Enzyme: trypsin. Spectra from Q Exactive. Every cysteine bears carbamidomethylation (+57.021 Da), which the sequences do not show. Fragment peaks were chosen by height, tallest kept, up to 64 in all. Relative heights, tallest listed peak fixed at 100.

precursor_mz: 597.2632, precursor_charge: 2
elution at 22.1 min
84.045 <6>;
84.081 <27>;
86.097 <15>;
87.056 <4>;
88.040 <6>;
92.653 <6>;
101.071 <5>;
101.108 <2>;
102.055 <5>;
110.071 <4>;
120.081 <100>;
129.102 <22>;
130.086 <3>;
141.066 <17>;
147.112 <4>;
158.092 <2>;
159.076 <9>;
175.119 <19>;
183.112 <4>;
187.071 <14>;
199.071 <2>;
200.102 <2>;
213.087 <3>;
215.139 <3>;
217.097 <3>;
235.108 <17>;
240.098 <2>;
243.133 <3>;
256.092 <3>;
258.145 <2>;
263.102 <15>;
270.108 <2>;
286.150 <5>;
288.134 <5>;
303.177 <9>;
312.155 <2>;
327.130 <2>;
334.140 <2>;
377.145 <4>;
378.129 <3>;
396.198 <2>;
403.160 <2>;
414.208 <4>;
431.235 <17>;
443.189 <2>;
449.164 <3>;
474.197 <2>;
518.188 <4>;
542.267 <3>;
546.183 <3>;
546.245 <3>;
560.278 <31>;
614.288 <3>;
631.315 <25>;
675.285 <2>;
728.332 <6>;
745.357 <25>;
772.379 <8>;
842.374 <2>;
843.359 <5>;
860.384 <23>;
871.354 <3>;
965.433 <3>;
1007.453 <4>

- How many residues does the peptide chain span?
  Residues: 10.

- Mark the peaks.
  175.119: y1 +R; 303.177: y2 +Q; 431.235: y3 +Q; 560.278: y4 +E; 631.315: y5 +A; 745.357: y6 +N; 860.384: y7 +D; 1007.453: y8 +F; 187.071: b2 +AD; 334.140: b3 +F; 449.164: b4 +D; 158.092: y1-NH3; 286.150: y2-NH3; 414.208: y3-NH3; 542.267: y4-H2O; 614.288: y5-NH3; 728.332: y6-NH3; 842.374: y7-H2O; 843.359: y7-NH3; 546.183: b5-NH3; 159.076: a2; 235.108: DF-CO internal; 263.102: DF internal; 377.145: FDN internal; 378.129: DFD internal; 443.189: NAEQ internal; 84.045: immonium E-H2O; 87.056: immonium N; 88.040: immonium D; 101.071: immonium Q; 102.055: immonium E; 120.081: immonium F

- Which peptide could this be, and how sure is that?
  ADFDNAEQQR (confidence 0.99)

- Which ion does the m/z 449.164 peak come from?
  The identity of the m/z 449.164 peak is b4: the first 4 residues (ADFD), charge 1+.

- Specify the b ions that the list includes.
  b2, b3 and b4.